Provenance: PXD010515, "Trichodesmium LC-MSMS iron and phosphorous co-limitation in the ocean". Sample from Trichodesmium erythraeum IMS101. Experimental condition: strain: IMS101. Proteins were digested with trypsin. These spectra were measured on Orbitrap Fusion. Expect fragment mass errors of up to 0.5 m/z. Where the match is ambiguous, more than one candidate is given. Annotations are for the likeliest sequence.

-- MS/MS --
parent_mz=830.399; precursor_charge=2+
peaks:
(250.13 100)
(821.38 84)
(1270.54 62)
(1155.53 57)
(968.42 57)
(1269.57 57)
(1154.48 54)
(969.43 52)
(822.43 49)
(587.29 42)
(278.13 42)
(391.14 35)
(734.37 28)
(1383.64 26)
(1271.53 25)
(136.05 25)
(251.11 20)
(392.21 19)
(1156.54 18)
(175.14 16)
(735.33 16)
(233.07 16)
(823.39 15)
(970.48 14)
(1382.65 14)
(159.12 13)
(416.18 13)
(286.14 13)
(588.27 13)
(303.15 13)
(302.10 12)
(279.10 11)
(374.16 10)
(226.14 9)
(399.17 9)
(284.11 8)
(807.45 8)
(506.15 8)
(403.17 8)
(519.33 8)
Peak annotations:
m/z 250.13: a2
m/z 968.42: y8
m/z 1269.57: y10
m/z 1154.48: y9
m/z 587.29: y5
m/z 278.13: b2
m/z 391.14: b3
m/z 734.37: y6
m/z 136.05: immonium Y
m/z 175.14: y1
m/z 735.33: y6 isotope
m/z 1382.65: y11
m/z 159.12: immonium W
m/z 416.18: y3
m/z 286.14: y2-17
m/z 588.27: y5 isotope
m/z 303.15: y2
m/z 374.16: b3-17
m/z 399.17: y3-17
m/z 506.15: b4
m/z 403.17: y7-17^2
ID: NYIDWFSFGNIQR [secure]
Elemental formula: C78H106N20O21 | Matched intensity: 53% | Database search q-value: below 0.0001 | Protein's organism: Trichodesmium erythraeum | Measured neutral mass: 1658.783 Da | Order not shown by the fragments: N1-Y2, F6-S7, G9-N10